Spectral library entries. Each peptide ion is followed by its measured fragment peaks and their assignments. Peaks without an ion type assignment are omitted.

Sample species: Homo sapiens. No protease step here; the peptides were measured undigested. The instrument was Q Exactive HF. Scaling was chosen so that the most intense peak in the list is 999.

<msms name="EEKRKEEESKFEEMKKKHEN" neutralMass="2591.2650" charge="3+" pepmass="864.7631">
<mz>244.091 399.164 527.261 573.275 637.318 638.329 655.336 660.314 701.831 710.846 775.371 783.409 832.399 839.888 858.745 859.080 969.453 1025.516 1033.503 1043.520 1058.499 1089.061 1097.553 1098.055 1157.056 1157.583 1172.560</mz>
<i>72 253 74 44 197 57 99 77 105 135 131 80 67 153 315 999 174 71 111 90 102 82 146 221 111 86 108</i>
<assignment>"y2-H2O" "y3" "y4" "b9++" "b10++" "y5-NH3" "y5" "y10++" "b11-H2O++" "b11++" "b12++" "b6-NH3" "y13++" "b13++" "parent-H2O+++" "parent-NH3+++" "b15++" "y8-H2O" "b16++" "y8" "b8" "b17-NH3++" "b17++" "b17++ 13C" "b18-H2O++" "b18-NH3++" "y9"</assignment>
</msms>
Estimated confidence: secure, 99%